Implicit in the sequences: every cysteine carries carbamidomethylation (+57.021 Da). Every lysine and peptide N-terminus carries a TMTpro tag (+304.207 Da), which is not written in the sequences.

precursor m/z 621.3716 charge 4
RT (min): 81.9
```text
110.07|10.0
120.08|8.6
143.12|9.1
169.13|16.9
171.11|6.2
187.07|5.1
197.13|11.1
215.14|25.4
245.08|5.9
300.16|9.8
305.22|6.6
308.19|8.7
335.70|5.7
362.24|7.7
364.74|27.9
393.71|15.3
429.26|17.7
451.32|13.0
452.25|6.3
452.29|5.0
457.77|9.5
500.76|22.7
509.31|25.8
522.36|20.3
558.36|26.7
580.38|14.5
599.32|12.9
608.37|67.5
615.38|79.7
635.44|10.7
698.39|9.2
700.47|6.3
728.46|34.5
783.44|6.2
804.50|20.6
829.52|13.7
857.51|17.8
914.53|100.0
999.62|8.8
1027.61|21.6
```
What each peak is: imm(H) = 110.07, imm(F) = 120.08, intact tag = 305.22, y1 = 451.32, b1 = 452.29, b2 = 509.31, y2 = 522.36, a3 = 580.38, b3 = 608.37, y3 = 635.44, y13++ = 783.44, b5 = 804.50, y5 = 829.52
Proposed peptide: FGVPVIAD(-h2o)GGIQNVGHIAK (0.80)

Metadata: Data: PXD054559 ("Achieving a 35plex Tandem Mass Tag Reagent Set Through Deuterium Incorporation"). Organism(s): Homo sapiens. Recorded for this sample: material: cells. The digesting enzyme was trypsin. Method used for fragmentation: HCD.